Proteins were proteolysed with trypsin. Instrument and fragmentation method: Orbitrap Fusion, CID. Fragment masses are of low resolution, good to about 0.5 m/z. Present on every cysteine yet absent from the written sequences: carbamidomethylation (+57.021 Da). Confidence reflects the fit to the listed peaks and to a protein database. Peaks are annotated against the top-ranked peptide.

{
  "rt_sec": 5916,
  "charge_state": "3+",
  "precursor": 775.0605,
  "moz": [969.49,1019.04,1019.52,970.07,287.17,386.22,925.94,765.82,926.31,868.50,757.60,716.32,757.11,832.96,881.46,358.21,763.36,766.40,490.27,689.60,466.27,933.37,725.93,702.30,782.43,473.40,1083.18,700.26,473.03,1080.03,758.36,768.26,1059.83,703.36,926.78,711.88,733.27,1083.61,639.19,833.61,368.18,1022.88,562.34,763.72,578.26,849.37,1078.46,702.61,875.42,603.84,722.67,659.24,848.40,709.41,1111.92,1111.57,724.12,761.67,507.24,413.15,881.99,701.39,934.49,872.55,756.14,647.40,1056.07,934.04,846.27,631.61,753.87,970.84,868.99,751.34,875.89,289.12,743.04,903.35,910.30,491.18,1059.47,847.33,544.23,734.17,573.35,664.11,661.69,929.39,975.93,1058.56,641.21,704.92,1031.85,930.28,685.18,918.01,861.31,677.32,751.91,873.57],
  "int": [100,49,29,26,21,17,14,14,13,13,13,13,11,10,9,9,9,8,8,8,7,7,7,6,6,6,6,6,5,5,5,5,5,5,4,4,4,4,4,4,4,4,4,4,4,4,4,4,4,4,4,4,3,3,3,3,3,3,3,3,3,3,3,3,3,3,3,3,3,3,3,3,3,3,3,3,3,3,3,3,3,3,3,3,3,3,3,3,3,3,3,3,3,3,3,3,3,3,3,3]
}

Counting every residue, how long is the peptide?
Length: 21 residues.

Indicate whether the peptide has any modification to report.
Yes: oxidation on M16.

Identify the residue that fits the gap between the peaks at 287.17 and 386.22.
The peaks are 99.05 apart, matching valine (V) with residue mass 99.07.

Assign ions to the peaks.
y14++ = 832.96 | y15++ +A = 868.50 | y16++ +D = 925.94 | y17++ +S = 969.49 | y18++ +V = 1019.04 | b3+ +TGQ = 287.17 | b4+ +V = 386.22 | b7+ +SDA = 659.24 | a4+ = 358.21

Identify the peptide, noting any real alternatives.
TGQVSDAELDTYQALM[Oxidation]LVKPK (firm)